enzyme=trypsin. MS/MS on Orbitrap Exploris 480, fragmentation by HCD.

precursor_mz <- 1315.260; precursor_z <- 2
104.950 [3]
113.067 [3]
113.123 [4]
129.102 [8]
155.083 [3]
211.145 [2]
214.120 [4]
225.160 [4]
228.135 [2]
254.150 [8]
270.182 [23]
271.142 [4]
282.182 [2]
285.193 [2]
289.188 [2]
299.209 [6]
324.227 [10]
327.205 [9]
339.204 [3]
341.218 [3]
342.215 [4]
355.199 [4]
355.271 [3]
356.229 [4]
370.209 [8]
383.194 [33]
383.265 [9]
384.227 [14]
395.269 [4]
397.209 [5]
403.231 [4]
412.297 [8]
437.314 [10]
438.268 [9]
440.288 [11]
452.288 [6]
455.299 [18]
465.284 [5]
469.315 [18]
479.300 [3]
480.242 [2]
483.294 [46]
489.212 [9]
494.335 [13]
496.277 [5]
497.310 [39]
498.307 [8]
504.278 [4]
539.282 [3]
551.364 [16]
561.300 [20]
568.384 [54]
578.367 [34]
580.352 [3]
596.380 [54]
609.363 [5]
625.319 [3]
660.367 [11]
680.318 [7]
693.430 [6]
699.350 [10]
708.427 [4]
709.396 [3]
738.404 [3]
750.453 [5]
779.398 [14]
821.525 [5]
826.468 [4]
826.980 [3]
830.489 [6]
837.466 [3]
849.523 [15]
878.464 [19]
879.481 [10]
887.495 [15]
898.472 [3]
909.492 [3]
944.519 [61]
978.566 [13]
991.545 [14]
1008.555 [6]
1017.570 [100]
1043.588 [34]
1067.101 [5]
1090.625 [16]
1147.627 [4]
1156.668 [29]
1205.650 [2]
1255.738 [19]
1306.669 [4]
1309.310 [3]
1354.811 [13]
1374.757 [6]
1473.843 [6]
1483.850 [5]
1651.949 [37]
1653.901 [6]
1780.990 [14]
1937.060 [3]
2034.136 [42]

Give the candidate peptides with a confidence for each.
GVLLGGVPGVEPAEVVIVGGGIVGTNAAK [confident]

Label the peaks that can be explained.
129.102 a2
155.083 int PG
214.120 int GGV
228.135 int LGG
254.150 int GVP
270.182 b3
271.142 int VGGG
289.188 y3
327.205 int LGGV
341.218 int LLGG
355.271 a4
383.194 int PGVE
383.265 b4
397.209 int VEPA
403.231 y4
440.288 b5
469.315 a6
479.300 b6-H2O
496.277 int PAEVV
497.310 b6
504.278 y5
561.300 y6
568.384 a7
578.367 b7-H2O
596.380 b7
609.363 int PAEVVI
660.367 y7
693.430 b8
750.453 b9
821.525 a10
826.468 y18++
849.523 b10
887.495 y10
944.519 y11
978.566 b11
1008.555 y22-H2O++
1017.570 y22++
1043.588 y12
1067.101 y23++
1156.668 y13
1255.738 y14
1354.811 y15
1374.757 b15
1473.843 b16
1483.850 y16
1651.949 y18
1780.990 y19
1937.060 y21
2034.136 y22

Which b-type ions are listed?
b3, b4, b5, b6, b7, b8, b9, b10, b11, b15 and b16.

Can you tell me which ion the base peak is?
m/z 1017.570 represents y22++, namely the last 22 residues (PGVEPAEVVIVGGGIVGTNAAK), charge 2+.

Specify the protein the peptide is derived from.
Alanine dehydrogenase (ald, Q6LX40, Methanococcus maripaludis), residues 157 to 185.